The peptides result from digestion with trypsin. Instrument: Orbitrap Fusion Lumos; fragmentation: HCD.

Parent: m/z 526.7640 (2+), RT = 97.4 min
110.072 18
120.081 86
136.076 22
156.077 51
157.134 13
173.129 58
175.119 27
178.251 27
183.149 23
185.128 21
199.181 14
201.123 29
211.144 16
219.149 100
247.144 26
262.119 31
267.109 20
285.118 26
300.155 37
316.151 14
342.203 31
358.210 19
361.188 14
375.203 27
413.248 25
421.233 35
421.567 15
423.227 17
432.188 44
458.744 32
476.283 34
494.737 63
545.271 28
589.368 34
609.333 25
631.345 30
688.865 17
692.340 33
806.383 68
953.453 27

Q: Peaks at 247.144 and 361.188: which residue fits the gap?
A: The match is asparagine (N): gap 114.044, residue mass 114.043.

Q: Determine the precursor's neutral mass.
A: Using (m/z − 1.00728) × 2, the mass is 1051.513 Da.

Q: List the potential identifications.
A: VFNFLFEH (prob. 0.99)

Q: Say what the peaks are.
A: 110.072 H immonium, 120.081 F immonium, 156.077 y(1), 219.149 a(2), 247.144 b(2), 262.119 int. FN, 267.109 y(2)-H2O, 285.118 y(2), 361.188 b(3), 375.203 int. NFL, 432.188 y(3), 545.271 y(4), 692.340 y(5), 806.383 y(6), 953.453 y(7)